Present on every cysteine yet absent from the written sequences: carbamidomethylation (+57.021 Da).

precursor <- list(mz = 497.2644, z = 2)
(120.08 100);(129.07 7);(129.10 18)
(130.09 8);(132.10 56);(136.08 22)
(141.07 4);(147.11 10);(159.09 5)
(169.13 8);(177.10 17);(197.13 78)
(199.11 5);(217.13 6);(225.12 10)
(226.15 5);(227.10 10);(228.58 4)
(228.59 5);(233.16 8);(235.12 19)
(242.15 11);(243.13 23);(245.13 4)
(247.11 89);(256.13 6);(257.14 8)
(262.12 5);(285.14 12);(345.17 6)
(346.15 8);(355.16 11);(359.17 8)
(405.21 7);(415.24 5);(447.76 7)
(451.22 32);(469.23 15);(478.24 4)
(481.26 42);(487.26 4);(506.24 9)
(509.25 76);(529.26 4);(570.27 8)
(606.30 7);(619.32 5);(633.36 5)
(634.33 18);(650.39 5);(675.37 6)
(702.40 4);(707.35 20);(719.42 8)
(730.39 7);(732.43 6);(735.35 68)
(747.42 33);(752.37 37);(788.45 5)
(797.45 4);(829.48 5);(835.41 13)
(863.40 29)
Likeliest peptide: KPFNFLPM
Estimated confidence: very likely
Lower-ranked matches: n/a
Mods: none
Theoretical neutral mass: 992.5154 Da
Precursor mass error: -1.1 ppm
Explained intensity: 26%
Protein match: Pericentriolar material 1 protein (PCM1, Q15154)
Location: 139-146
Termini: one end was not made by the enzyme
Order not shown by the fragments: K1-P2, F3-N4, P7-M8
Labelled peaks:
(120.08 100) "immonium F";(129.07 7) "?";(129.10 18) "?"
(130.09 8) "?";(132.10 56) "?";(136.08 22) "?"
(141.07 4) "?";(147.11 10) "?";(159.09 5) "?"
(169.13 8) "?";(177.10 17) "?";(197.13 78) "?"
(199.11 5) "?";(217.13 6) "?";(225.12 10) "?"
(226.15 5) "b2+";(227.10 10) "?";(228.58 4) "?"
(228.59 5) "?";(233.16 8) "?";(235.12 19) "?"
(242.15 11) "?";(243.13 23) "?";(245.13 4) "?"
(247.11 89) "y2+";(256.13 6) "?";(257.14 8) "?"
(262.12 5) "?";(285.14 12) "?";(345.17 6) "?"
(346.15 8) "?";(355.16 11) "?";(359.17 8) "int. PFN"
(405.21 7) "?";(415.24 5) "?";(447.76 7) "?"
(451.22 32) "?";(469.23 15) "?";(478.24 4) "?"
(481.26 42) "?";(487.26 4) "b4+";(506.24 9) "int. PFNF"
(509.25 76) "?";(529.26 4) "?";(570.27 8) "?"
(606.30 7) "?";(619.32 5) "int. PFNFL";(633.36 5) "?"
(634.33 18) "b5+";(650.39 5) "?";(675.37 6) "?"
(702.40 4) "?";(707.35 20) "?";(719.42 8) "a6+"
(730.39 7) "b6-NH3+";(732.43 6) "?";(735.35 68) "?"
(747.42 33) "b6+";(752.37 37) "?";(788.45 5) "?"
(797.45 4) "?";(829.48 5) "?";(835.41 13) "?"
(863.40 29) "?"

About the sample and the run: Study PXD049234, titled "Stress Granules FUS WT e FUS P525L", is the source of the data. Organism of origin: Homo sapiens. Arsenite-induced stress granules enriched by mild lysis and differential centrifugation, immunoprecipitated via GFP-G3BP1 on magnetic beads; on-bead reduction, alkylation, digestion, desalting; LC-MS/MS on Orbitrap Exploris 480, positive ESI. Proteins were subjected to digestion with trypsin. Acquisition details: instrument Orbitrap Exploris 480, fragmentation HCD.